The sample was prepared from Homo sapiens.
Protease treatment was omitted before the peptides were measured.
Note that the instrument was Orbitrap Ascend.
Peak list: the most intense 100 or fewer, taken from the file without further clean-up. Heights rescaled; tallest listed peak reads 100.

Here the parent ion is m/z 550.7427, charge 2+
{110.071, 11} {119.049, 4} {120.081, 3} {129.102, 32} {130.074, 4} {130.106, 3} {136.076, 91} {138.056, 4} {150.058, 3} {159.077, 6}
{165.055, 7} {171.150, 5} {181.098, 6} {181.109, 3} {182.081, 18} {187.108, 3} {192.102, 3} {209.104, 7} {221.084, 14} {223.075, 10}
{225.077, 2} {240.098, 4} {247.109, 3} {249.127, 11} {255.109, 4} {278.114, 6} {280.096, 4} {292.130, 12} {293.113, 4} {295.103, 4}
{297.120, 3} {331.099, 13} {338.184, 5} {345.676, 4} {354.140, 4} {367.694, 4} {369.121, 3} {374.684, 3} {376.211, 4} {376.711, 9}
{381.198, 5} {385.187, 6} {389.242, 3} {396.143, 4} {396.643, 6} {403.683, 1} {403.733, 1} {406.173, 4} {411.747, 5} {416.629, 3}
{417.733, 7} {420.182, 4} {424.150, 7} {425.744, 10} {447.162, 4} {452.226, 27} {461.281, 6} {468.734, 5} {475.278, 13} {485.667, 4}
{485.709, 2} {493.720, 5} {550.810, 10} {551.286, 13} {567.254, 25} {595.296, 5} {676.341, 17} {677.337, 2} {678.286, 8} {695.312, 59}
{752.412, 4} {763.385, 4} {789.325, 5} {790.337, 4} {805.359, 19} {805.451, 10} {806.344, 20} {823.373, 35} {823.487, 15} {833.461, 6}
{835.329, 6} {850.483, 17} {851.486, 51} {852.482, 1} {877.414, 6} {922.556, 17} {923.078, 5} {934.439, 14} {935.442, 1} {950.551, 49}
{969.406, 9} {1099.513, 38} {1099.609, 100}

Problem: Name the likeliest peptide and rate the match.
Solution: GGYQQDNRY, probability 0.99

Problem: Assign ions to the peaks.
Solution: 136.076 -> Imm-Y, 695.312 -> y5, 823.373 -> y6, 452.226 -> y3, 567.254 -> y4, 806.344 -> y6-17, 805.359 -> y6-18, 182.081 -> y1, 969.406 -> y7-17, 678.286 -> y5-17, 278.114 -> b3, 338.184 -> y2, 493.720 -> y7^2+, 406.173 -> b4

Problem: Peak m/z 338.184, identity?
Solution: The peak at m/z 338.184 is assigned to y2, which represents the last 2 residues (RY), charge 1+.

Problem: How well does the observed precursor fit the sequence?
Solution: The calculated m/z is 550.7414, so the error is +2.3 ppm.